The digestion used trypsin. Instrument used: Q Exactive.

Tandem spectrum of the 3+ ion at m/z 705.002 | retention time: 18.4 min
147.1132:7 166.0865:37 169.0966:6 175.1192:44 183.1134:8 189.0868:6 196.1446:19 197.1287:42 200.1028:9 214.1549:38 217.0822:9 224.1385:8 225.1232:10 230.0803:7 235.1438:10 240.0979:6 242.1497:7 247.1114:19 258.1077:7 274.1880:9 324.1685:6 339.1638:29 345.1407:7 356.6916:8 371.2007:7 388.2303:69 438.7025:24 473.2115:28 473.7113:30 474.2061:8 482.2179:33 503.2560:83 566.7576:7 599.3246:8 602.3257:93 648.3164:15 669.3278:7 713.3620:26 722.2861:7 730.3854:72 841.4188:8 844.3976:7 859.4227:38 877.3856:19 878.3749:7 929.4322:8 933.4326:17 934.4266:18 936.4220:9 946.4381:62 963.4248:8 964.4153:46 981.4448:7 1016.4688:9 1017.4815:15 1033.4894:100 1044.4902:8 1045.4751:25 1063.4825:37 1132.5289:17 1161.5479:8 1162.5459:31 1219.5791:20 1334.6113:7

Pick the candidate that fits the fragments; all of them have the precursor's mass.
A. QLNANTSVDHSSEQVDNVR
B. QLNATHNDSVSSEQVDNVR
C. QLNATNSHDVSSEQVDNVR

(B)
Matched b and y ions: 10 for A, 13 for B and 11 for C.

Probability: 99%
Peak annotations:
175.1192: y1
274.1880: y2
388.2303: y3
503.2560: y4
602.3257: y5
730.3854: y6
859.4227: y7
1033.4894: y9
1219.5791: y11
1334.6113: y12
936.4220: y17^2+
242.1497: b2
981.4448: b9
371.2007: y3-17
713.3620: y6-17
356.6916: y6-18^2+
841.4188: y7-18
929.4322: y8-17
1016.4688: y9-17
224.1385: b2-18
225.1232: b2-17
339.1638: b3-17
648.3164: b6-17
324.1685: b6-18^2+
877.3856: b8-17
438.7025: b8-18^2+
963.4248: b9-18
964.4153: b9-17
482.2179: b9-18^2+
1063.4825: b10-17
214.1549: a2
189.0868: int(SE-28)
217.0822: int(SE)
240.0979: int(EQ-18)
258.1077: int(EQ)
345.1407: int(SEQ)